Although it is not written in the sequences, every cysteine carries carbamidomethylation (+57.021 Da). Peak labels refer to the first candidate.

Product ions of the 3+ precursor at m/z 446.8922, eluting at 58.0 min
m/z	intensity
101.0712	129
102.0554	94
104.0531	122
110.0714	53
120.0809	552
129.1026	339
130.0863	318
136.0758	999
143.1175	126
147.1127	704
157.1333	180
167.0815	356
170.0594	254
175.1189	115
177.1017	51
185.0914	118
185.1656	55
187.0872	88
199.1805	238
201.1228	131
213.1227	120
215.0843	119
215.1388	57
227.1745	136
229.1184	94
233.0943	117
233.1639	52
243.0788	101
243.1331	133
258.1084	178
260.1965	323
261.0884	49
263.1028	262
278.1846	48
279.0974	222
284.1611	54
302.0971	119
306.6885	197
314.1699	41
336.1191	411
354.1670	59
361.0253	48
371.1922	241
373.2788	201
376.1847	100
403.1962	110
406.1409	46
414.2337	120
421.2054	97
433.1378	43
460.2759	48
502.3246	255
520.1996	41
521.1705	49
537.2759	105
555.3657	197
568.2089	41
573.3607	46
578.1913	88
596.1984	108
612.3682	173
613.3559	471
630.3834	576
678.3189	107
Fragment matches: Q immonium (101.0712), a1 (102.0554), M immonium (104.0531), y1-H2O (129.1026), y1-NH3 (130.0863), Y immonium (136.0758), y1 (147.1127), internal-LI-CO (199.1805), internal-EL-CO (215.1388), internal-LI (227.1745), a2 (233.0943), b2-H2O (243.0788), internal-EL (243.1331), internal-QE (258.1084), y2 (260.1965), b2 (261.0884), internal-YD (279.0974), y5-H2O++ (306.6885), internal-YDG (336.1191), internal-IQE (371.1922), y3 (373.2788), b3-H2O (406.1409), y4 (502.3246), b4-H2O (521.1705), a5 (568.2089), b5-H2O (578.1913), b5 (596.1984), y5-H2O (612.3682), y5-NH3 (613.3559), y5 (630.3834)
Leading candidate: EMYDGIQELIK
Match confidence: very high, 99%
PTMs: none; Calculated mass: 1337.6537 Da; Precursor mass error: +0.8 ppm; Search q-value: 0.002; Organism: Psylliodes chrysocephalus; Observed mass: 1337.655 Da; Residues the ladder does not order: E1-M2, Y3-G5

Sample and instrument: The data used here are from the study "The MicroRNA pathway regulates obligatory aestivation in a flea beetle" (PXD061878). The analysed material came from Psylliodes chrysocephalus. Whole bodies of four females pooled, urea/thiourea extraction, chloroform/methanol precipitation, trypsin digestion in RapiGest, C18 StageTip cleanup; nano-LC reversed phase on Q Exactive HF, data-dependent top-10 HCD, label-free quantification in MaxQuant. Conditions of this sample: material: whole body, adult females (pool of 4). The digestion used trypsin. For these spectra the fragmentation method was HCD.